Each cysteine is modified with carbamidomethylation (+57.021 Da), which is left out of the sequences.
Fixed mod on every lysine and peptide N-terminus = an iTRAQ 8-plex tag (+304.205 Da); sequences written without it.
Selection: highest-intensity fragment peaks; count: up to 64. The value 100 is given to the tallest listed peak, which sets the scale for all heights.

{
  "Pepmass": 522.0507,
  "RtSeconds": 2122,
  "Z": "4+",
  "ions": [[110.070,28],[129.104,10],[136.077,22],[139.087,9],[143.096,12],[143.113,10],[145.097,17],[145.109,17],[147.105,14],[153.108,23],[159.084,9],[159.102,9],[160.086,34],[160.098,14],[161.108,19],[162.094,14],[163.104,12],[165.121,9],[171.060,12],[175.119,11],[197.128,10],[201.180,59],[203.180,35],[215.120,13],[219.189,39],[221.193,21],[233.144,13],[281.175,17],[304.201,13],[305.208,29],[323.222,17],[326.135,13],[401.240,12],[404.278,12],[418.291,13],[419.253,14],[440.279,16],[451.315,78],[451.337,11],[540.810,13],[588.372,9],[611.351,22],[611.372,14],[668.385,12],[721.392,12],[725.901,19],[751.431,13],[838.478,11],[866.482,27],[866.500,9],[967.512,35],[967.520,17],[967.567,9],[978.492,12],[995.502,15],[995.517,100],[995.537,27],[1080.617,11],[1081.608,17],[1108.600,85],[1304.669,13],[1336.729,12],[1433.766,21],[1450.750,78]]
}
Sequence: NRYQELINDIAK
Probability correct: 99%
Modified residues: only the fixed ones; Elemental formula: C78[13C]14H153N25[15N]2O27; Intensity explained: 36%; Organism: Mus musculus; Measured neutral mass: 2084.174 Da; Residues the ladder does not order: R2-Q4, N8-D9, I10-A11
Identified fragments: 136.08 [imm. Y], 419.25 [b1], 451.32 [y1], 611.35 [b7^2], 721.39 [b3-NH3], 838.48 [a4], 866.48 [b4], 967.52 [a5], 978.49 [b5-NH3], 995.52 [b5], 1108.60 [b6], 1450.75 [b9]

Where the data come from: The sample was sourced from Mus musculus. Conditions of this sample: material: cultured fibroblast cells; time: 24 h treatment; medium: DMEM with 10% fetal bovine serum; mixed in run: normal NIH-3T3 and Ras-transformed NIH-3T3 cells treated with vehicle (DMSO), geldanamycin, PU-H71 or pochoxime A. The digest was prepared with trypsin. MS/MS acquired on TripleTOF 5600.